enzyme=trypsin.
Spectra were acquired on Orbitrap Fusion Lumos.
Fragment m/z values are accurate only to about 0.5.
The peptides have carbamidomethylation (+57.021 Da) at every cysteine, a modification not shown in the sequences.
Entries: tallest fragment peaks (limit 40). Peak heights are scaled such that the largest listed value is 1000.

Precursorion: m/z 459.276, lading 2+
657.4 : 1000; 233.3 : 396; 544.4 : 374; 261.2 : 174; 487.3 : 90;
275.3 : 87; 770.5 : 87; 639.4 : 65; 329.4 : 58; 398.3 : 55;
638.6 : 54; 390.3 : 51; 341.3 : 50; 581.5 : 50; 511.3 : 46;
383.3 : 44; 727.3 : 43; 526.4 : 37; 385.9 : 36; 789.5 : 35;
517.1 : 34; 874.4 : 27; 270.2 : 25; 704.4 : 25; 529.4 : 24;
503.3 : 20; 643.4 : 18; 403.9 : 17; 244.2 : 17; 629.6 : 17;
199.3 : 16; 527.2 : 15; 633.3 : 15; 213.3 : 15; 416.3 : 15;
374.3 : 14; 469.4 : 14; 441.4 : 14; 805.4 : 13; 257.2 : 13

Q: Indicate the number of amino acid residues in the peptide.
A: Residue count: 8.

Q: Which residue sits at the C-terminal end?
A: Lysine, i.e. K.

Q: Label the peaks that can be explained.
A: 487.3 (y4) | 544.4 (y5 +G) | 657.4 (y6 +L) | 329.4 (y6++) | 233.3 (a2) | 261.2 (y2 or b2)

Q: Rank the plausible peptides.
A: PYLGLLNK - firm

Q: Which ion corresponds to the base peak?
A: The annotation at m/z 657.4 is y6, which stands for the last 6 residues (LGLLNK), charge 1+.

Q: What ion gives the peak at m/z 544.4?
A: Assignment for m/z 544.4: y5, i.e. the last 5 residues (GLLNK), charge 1+.